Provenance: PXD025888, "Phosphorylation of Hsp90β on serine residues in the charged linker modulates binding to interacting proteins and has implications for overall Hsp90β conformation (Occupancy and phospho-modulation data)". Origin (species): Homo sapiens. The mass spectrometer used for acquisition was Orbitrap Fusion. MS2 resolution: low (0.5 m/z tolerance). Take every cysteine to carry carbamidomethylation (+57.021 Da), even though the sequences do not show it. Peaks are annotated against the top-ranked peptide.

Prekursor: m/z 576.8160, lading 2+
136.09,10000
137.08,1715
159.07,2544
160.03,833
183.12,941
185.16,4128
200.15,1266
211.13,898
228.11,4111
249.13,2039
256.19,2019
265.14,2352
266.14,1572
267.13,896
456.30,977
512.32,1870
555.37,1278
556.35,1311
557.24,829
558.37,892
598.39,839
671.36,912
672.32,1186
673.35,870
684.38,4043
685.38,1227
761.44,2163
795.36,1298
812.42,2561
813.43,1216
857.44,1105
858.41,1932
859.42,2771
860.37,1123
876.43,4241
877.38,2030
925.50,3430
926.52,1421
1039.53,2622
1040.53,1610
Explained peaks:
- 185.16: y1 +R(+10.01)
- 512.32: y4 +IVD
- 684.38: y6 +GD
- 812.42: y7 +Q
- 925.50: y8 +L
- 1039.53: y9 +N
- 228.11: b2 +IN
- 795.36: y7-NH3
- 211.13: b2-NH3
- 200.15: a2
- 685.38: y6 iso1
- 813.43: y7 iso1
- 926.52: y8 iso1
- 1040.53: y9 iso1
Best hit: INLQGDIVDR(+10.01) (99%)
Modified residues: a heavy SILAC label on R10
Share of listed intensity explained: 39%
Protein: Alpha-adducin (ADD1, P35611)
Taxon: Homo sapiens
Measured neutral mass: 1151.617 Da
Order not shown by the fragments: G5-D6, I7-D9